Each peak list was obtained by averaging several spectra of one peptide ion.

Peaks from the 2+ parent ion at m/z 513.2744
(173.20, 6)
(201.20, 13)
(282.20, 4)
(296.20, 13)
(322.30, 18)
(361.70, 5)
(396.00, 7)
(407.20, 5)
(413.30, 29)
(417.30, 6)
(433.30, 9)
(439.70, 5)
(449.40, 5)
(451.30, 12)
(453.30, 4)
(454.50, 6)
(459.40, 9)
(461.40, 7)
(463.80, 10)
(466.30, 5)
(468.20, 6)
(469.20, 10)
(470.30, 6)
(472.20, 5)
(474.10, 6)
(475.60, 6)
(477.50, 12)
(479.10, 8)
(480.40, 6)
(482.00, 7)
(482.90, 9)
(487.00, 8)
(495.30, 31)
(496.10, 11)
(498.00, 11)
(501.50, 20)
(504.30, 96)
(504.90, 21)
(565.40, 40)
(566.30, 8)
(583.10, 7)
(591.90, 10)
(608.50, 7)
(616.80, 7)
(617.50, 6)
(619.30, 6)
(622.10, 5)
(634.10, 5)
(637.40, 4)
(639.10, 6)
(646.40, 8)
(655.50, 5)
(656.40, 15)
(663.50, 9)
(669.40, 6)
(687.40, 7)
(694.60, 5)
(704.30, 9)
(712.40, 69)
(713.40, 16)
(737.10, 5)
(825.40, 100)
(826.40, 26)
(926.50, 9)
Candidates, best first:
  VTLFNEFR (0.99)
Monoisotopic mass: 1024.5342 Da | Order not fixed by the main ion series: F7-R8
Annotated peaks:
| m/z | ion |
|---|---|
| 322.30 | y2 |
| 451.30 | y3 |
| 565.40 | y4 |
| 712.40 | y5 |
| 825.40 | y6 |
| 413.30 | y6++ |
| 926.50 | y7 |
| 463.80 | y7++ |
| 201.20 | b2 |
| 461.40 | b4 |
| 704.30 | b6 |
| 296.20 | b3-H2O |
| 687.40 | b6-NH3 |
| 173.20 | a2 |
| 433.30 | y3-H2O or a4 |
| 504.30 | precursor-H2O++ |
| 566.30 | y4 isotope |
| 713.40 | y5 isotope |
| 826.40 | y6 isotope |

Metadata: Sample species: Schizosaccharomyces pombe. The data were collected using CID fragmentation. MS2 resolution: low (0.5 m/z tolerance).